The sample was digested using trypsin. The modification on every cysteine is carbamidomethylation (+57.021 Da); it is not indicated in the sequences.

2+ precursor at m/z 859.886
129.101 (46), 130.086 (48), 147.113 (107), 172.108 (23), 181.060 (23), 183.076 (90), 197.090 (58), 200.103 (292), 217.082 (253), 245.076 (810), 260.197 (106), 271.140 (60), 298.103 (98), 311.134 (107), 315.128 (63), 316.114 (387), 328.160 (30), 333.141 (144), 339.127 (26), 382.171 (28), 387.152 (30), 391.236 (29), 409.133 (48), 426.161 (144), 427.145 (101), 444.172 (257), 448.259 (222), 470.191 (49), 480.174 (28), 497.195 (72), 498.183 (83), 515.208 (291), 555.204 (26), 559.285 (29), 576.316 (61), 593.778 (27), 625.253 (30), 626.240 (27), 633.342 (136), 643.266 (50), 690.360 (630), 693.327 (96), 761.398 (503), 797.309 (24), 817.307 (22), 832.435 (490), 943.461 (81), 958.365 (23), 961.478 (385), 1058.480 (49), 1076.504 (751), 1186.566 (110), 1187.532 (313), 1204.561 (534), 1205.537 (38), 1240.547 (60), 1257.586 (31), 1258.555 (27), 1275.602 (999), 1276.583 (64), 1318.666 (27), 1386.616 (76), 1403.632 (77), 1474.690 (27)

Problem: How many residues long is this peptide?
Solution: Residues: 17.

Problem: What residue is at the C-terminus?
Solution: K, lysine.

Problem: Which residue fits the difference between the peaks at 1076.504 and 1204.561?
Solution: Subtraction gives 128.057, which matches the residue mass of glutamine (Q) (128.059).

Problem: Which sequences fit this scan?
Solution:
  DEAQAQDEAAGGQGMIK [99%]

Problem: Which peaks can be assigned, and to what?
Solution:
mz,ion
129.101,y1-H2O
130.086,y1-NH3
147.113,y1
172.108,internal AQ-CO
200.103,internal AQ
217.082,a2
245.076,b2
260.197,y2
271.140,internal AQA
298.103,b3-H2O
315.128,internal AQD
316.114,b3
328.160,internal QAQ
387.152,internal DEAA
391.236,y3
426.161,b4-H2O
427.145,b4-NH3
444.172,b4
448.259,y4
497.195,b5-H2O
498.183,b5-NH3
515.208,b5
559.285,y5-NH3
576.316,y5
593.778,y12-H2O++
625.253,b6-H2O
626.240,b6-NH3
633.342,y6
643.266,b6
690.360,y7
693.327,y14-H2O++
761.398,y8
832.435,y9
943.461,y10-H2O
958.365,b9
961.478,y10
1076.504,y11
1187.532,y12-NH3
1204.561,y12
1257.586,y13-H2O
1275.602,y13
1474.690,y15

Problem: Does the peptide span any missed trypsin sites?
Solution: None were missed.

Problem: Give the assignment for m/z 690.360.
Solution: The ion observed at m/z 690.360 is y7. It represents the last 7 residues (GGQGMIK), charge 1+.